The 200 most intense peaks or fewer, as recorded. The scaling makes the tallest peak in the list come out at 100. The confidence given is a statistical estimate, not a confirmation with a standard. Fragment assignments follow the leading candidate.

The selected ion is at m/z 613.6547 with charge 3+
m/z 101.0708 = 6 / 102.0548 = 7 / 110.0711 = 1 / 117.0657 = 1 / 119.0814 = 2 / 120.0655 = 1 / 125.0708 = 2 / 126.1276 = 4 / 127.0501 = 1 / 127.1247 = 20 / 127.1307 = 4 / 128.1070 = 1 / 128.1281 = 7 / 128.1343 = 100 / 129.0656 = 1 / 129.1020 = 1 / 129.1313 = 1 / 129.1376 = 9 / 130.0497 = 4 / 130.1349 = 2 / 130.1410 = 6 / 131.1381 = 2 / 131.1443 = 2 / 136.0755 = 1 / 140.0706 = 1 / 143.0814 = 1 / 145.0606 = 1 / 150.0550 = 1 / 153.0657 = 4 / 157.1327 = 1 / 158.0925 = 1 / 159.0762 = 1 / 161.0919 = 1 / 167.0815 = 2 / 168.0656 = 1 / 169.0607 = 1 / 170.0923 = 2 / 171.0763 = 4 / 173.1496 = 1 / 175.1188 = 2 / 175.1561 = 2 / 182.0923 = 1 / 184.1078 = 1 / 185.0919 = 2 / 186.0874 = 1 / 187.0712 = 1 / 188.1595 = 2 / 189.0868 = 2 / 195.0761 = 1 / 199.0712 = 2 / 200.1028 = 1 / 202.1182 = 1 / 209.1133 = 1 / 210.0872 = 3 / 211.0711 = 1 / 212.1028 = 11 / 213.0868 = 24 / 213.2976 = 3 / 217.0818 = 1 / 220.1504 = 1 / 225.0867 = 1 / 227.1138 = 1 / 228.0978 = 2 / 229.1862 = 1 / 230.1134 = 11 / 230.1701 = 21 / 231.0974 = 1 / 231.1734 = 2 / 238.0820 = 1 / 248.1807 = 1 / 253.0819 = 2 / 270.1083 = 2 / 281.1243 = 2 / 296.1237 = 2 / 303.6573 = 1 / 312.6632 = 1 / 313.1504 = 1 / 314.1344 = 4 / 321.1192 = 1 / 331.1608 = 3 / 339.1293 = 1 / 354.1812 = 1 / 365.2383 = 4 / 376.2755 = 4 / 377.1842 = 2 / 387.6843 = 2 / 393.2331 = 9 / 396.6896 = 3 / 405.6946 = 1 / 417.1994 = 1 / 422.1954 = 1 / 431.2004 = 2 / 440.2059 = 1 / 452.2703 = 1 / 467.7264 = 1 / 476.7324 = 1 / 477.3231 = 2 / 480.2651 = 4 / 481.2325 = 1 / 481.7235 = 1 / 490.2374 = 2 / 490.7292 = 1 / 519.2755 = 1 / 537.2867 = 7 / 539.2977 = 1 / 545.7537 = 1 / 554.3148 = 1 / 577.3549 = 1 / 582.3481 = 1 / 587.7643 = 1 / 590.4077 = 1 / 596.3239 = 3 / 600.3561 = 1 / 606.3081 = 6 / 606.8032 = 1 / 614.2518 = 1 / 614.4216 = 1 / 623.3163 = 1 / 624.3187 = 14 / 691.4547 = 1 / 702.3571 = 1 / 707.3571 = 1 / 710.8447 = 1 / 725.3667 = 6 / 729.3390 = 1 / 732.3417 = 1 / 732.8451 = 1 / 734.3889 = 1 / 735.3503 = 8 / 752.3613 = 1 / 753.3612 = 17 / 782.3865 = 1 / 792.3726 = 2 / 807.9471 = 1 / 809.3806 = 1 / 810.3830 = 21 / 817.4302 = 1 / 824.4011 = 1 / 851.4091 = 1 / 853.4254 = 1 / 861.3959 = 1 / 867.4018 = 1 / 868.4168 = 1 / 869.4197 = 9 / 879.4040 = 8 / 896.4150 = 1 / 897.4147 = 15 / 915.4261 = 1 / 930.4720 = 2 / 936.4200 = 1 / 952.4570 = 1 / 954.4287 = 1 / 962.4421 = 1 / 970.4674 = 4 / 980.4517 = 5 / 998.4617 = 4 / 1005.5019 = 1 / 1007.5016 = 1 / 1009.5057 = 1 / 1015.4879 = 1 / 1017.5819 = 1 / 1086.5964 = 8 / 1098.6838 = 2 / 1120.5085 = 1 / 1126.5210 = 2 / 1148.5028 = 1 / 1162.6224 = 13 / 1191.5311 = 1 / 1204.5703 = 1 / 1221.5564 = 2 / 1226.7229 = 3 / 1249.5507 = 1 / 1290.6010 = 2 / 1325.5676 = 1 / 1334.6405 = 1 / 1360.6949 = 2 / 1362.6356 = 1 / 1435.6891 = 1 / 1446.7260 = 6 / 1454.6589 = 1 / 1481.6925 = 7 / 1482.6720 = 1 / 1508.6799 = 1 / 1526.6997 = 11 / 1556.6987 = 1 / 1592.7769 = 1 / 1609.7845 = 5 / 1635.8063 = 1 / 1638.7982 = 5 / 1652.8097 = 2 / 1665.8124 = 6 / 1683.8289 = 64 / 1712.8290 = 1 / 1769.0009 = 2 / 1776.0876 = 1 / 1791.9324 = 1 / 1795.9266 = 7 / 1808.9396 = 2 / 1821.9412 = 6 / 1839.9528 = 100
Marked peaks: no assignments
Match: no confident match
Observed mass: 1837.942 Da

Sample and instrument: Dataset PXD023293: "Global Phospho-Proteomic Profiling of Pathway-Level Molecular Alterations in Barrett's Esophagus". Material from Homo sapiens was analysed. Protease used: trypsin. Instrument for these spectra: Q Exactive HF-X. Processing: isotope clusters collapsed and converted to charge 1; other peaks left as measured.